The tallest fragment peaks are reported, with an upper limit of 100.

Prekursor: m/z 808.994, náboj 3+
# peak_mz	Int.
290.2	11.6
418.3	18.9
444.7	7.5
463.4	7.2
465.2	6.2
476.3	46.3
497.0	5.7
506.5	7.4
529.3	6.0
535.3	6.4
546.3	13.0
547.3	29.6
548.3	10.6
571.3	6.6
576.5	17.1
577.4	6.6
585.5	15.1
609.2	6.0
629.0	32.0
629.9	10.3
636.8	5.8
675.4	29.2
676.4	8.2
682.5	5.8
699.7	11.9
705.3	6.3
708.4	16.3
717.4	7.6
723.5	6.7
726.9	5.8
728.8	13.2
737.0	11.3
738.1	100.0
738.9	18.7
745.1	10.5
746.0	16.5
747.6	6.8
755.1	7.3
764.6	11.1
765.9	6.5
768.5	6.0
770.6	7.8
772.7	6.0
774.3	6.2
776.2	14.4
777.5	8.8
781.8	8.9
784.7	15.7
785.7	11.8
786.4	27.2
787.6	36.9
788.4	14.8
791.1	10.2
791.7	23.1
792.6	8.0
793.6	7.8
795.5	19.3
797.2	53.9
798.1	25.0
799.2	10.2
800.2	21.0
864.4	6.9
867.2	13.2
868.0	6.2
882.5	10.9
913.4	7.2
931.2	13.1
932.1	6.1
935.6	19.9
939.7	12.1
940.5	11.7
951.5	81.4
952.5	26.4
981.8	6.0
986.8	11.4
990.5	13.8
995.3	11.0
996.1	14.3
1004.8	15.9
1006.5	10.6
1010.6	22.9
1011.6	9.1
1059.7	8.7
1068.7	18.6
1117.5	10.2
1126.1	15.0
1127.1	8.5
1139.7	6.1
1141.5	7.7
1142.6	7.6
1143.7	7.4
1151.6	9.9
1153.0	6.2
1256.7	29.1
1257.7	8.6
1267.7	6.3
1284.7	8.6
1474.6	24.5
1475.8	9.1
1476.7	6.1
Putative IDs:
1. IGETHEGASQMDW(diox)M(ox)EQEQDR, 90%
PTMs: dioxidation on W13 and oxidation on M14 | Molecular formula: C96H145N29O41S2 | Monoisotopic mass: 2423.9594 Da | Share of listed intensity explained: 49% | Protein's organism: Staphylococcus aureus | Measured neutral mass: 2423.960 Da | Order taken from the database: I1-A8, M14-E15
Peak identities: 738.1 b(13)²⁺, 951.5 y(7), 476.3 y(7)²⁺, 629.0 b(12)²⁺, 547.3 y(4), 675.4 y(5), 1256.7 b(12), 786.4 y(6)-H2O, 952.5 y(7) isotope, 1474.6 b(13), 1010.6 b(10), 935.6 y(15)-H2O²⁺, 795.5 b(8), 418.3 y(3), 1068.7 b(18)²⁺, 708.4 y(10)²⁺, 585.5 y(8)²⁺, 1126.1 b(19)²⁺, 867.2 b(15)-H2O²⁺, 290.2 y(2), 882.5 b(9), 548.3 y(4) isotope, 1151.6 y(8)-H2O, 1475.8 b(13) isotope, 1011.6 b(10) isotope, 1059.7 b(18)-H2O²⁺, 1257.7 b(12) isotope, 1284.7 y(9), 676.4 y(5) isotope, 1141.5 b(11), 864.4 b(9)-H2O, 571.3 b(11)²⁺, 772.7 y(11)²⁺, 529.3 y(4)-H2O

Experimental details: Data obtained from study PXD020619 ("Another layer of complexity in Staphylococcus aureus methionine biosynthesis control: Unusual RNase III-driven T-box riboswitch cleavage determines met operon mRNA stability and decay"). The sample was obtained from Staphylococcus aureus subsp. aureus str. Newman. The protein sample was treated with trypsin for digestion. Fragmentation | CID. Expect fragment mass errors of up to 0.5 m/z.